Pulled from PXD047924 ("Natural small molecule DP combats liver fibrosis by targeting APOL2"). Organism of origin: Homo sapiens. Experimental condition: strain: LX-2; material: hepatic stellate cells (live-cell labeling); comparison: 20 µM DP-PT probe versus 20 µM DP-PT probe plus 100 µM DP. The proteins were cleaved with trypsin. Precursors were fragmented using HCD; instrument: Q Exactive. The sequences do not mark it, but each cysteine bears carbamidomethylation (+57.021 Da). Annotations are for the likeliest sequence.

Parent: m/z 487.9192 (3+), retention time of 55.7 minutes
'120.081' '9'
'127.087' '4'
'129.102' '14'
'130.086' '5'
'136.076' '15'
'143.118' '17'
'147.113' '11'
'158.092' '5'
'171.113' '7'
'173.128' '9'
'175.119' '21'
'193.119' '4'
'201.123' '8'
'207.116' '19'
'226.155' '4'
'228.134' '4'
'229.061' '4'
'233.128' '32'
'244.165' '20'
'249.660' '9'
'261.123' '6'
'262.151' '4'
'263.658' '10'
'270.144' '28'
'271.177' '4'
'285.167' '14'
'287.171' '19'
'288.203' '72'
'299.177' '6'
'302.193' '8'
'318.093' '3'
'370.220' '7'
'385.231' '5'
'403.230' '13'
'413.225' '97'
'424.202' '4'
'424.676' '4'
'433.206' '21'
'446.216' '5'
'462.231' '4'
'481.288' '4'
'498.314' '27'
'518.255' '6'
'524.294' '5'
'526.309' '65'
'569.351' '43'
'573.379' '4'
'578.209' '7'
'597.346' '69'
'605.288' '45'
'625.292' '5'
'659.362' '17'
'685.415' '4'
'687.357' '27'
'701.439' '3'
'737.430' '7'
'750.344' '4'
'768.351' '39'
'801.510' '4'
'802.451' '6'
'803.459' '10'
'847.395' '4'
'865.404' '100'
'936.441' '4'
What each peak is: y1+ +R at 175.12, y2+ +L at 288.20, y3+ +D at 403.23, y4+ +D at 518.26, y5+ +S at 605.29, y6+ +Y at 768.35, y7+ +P at 865.40, y7++ at 433.21, y8+ +A at 936.44, b2+ +RQ at 285.17, b3+ +Q at 413.23, b3++ at 207.12, b4+ +L at 526.31, b4++ at 263.66, b5+ +A at 597.35, b5++ at 299.18, y1-NH3+ at 158.09, y2-NH3+ at 271.18, y6-H2O+ at 750.34, y7-H2O+ at 847.40, y7-H2O++ at 424.20, a3+ at 385.23, a4+ at 498.31, a5+ at 569.35, PY-CO internal at 233.13, PY internal at 261.12, SDD internal at 318.09, PYSDD internal at 578.21, Y immonium at 136.08
Leading candidate: RQQLAPYSDDLR
How sure: 99%
Modified residues: none
Elemental formula: C62H100N20O21
Precursor error: -1.0 ppm
Cleavages seen: 10 of 11
Protein's organism: Bos taurus
Neutral mass: 1460.736 Da